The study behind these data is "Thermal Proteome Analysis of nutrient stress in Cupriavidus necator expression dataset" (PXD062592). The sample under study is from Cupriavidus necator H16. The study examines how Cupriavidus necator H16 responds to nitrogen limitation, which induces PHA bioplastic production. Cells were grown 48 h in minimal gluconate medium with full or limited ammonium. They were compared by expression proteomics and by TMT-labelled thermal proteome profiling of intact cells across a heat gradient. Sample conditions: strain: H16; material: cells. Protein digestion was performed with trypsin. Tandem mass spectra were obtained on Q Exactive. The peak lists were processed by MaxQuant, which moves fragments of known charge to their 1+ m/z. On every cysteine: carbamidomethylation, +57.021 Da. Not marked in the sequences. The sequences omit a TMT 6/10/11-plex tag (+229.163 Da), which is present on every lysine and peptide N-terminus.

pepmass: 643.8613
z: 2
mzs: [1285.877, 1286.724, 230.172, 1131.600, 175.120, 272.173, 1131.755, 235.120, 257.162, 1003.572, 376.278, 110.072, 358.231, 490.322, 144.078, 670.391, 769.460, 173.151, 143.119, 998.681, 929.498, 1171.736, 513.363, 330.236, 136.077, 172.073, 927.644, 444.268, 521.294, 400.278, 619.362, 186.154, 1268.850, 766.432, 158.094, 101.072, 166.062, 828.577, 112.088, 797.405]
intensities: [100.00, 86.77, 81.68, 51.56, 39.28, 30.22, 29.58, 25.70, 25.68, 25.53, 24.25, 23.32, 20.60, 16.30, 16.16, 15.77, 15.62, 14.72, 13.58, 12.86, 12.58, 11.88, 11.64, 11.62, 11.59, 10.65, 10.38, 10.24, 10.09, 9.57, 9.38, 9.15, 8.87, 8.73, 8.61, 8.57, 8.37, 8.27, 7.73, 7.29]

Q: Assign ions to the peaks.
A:
y1 +K: 376.278
y3 +GG: 490.322
y4 +E: 619.362
y5 +F: 766.432
y6 +Y: 929.498
b1 +Q: 358.231
b2 +Y: 521.294
b4 +FE: 797.405
a1: 330.236
parent: 1286.724
Q immonium: 101.072
Y immonium: 136.077
cleaved tag: 230.172

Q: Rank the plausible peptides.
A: QYFEGGK - 99%